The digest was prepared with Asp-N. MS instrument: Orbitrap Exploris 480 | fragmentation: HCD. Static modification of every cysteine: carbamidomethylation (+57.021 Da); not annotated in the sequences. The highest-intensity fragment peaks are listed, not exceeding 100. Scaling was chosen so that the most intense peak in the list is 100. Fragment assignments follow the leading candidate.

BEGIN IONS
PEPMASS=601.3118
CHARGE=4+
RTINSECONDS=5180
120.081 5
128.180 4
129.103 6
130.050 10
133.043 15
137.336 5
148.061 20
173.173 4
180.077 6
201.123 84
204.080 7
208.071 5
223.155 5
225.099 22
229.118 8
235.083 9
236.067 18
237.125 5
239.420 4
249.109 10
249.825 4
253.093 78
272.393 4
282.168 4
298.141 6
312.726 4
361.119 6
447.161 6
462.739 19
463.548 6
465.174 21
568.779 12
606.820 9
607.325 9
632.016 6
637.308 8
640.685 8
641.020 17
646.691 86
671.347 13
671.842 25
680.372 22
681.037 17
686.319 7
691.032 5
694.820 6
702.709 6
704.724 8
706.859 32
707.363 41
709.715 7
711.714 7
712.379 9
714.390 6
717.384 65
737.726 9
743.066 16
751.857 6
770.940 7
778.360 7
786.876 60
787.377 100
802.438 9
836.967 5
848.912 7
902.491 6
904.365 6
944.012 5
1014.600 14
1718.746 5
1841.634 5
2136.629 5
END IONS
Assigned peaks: Imm-F = 120.081; y1-H2O = 130.050; y1 = 148.061; a2 = 225.099; b2-H2O = 235.083; y2 = 249.109; b2 = 253.093; b4-H2O = 447.161; b11^3+ = 463.548; b4 = 465.174; y11-NH3^2+ = 607.325; b10^2+ = 637.308; y16^3+ = 646.691; y6-H2O = 671.347; b11^2+ = 694.820; y18^3+ = 717.384; y7 = 802.438; y9 = 1014.600
Putative peptide: DHPDFRFRTTDIVIRIGNTE
Assignment confidence: 90%
Alternative assignments: none close
Theoretical neutral mass: 2401.2139 Da | Error: +1.8 ppm | Explained intensity: 36% | Cleavages seen: 7 of 19 | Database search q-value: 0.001 | Precursor neutral mass: 2401.218 Da